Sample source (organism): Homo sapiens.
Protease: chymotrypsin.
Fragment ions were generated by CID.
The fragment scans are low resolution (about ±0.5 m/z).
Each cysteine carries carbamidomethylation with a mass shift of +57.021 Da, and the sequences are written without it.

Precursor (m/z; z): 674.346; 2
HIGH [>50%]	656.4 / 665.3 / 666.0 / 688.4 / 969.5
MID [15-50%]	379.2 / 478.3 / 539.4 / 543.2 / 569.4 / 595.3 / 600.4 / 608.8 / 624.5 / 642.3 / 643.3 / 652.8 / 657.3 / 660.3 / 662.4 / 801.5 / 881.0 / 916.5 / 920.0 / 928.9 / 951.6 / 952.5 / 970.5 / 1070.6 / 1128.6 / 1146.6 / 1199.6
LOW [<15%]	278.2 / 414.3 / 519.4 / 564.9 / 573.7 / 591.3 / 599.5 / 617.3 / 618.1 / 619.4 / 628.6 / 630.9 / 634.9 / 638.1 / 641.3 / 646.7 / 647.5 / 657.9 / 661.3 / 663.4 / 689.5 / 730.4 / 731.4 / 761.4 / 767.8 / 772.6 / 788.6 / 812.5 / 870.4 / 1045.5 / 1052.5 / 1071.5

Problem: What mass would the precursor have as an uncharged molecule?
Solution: Result 1346.677 Da; calc: (m/z − 1.00728) × 2.

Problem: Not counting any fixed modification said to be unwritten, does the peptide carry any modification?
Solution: None.

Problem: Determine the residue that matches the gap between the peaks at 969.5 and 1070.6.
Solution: The gap comes to 101.1. The residue that fits is threonine (T), residue mass 101.0.

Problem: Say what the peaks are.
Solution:
  278.2 y2
  379.2 y3
  478.3 y4
  591.3 y5
  688.4 y6
  801.5 y7
  916.5 y8
  1045.5 y9
  1146.6 y10
  630.9 y11 2+
  660.3 b6
  870.4 b8
  969.5 b9
  1070.6 b10
  414.3 b4-H2O
  642.3 b6-H2O
  951.6 b9-H2O
  1052.5 b10-H2O
  665.3 precursor-H2O 2+
  661.3 b6 isotope
  689.5 y6 isotope
  970.5 b9 isotope
  1071.5 b10 isotope

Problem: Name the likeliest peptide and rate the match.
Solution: SNTEDLPLVTKM
How sure: very strong

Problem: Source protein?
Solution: Secreted Ly-6/uPAR domain-containing protein 2 (SLURP2, P0DP57), residues 56 to 67 (other genes whose proteins hold it: 1).

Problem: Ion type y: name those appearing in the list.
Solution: y2, y3, y4, y5, y6, y7, y8, y9, y10 and y11.

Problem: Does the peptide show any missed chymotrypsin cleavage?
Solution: Missed cleavages: 1; C-terminal to L8.

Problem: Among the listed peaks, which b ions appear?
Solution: b6, b8, b9 and b10.